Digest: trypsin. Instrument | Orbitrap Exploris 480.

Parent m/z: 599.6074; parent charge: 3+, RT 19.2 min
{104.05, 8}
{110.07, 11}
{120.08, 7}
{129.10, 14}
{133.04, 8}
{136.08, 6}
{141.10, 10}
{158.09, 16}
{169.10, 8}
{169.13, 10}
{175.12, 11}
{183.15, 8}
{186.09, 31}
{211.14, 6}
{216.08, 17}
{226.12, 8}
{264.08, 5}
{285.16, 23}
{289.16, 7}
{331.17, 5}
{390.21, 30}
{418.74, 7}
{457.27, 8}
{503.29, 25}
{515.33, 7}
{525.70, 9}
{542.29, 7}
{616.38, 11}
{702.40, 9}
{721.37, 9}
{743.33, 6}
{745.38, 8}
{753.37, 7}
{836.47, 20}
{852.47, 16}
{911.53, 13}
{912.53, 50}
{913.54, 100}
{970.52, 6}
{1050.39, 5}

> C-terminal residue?
The residue is arginine (R).

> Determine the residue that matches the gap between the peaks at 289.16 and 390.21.
The gap equals 101.05 and corresponds to threonine (T), which has a residue mass of 101.05.

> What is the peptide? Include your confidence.
C[+57.0215]M[+15.9949]LDRNEDMLITGGR - 95%

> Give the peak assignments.
104.05 immonium M | 133.04 a(1) | 158.09 y(1)-NH3 | 175.12 y(1) | 289.16 y(3) | 390.21 y(4) | 503.29 y(5) | 525.70 b(8)^2+ | 616.38 y(6) | 745.38 y(13)^2+ | 1050.39 b(8)

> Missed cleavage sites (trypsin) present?
Uncut after R5; total 1.